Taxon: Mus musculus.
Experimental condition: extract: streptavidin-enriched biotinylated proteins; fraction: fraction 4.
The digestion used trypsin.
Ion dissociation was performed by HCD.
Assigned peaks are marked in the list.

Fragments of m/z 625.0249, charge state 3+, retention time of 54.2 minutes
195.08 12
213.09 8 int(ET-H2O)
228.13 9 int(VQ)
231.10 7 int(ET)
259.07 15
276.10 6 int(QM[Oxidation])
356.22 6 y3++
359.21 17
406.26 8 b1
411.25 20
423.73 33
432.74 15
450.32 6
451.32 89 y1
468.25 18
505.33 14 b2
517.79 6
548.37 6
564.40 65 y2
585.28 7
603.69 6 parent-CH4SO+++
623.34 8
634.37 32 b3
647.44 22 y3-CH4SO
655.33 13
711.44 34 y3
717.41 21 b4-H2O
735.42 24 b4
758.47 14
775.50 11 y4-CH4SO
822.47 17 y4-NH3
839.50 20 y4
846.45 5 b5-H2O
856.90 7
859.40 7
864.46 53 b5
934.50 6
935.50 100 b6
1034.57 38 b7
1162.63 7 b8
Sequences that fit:
#1 [TMTpro]-TVETEAVQM[Oxidation]LK[TMTpro] (confident)
Modifications: a TMTpro tag on the N-terminus, oxidation on M9 and a TMTpro tag on K11
Chemical formula: C69[13C]14H143N15[15N]4O26S
Precursor error: +0.3 ppm
Backbone bonds with an ion: 10 of 10
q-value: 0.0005
Source protein: Serine/threonine-protein phosphatase 2A 56 kDa regulatory subunit (Ppp2r5d, Q7TNL5)
Protein's organism: Mus musculus
Observed mass: 1872.053 Da
Order taken from the database: none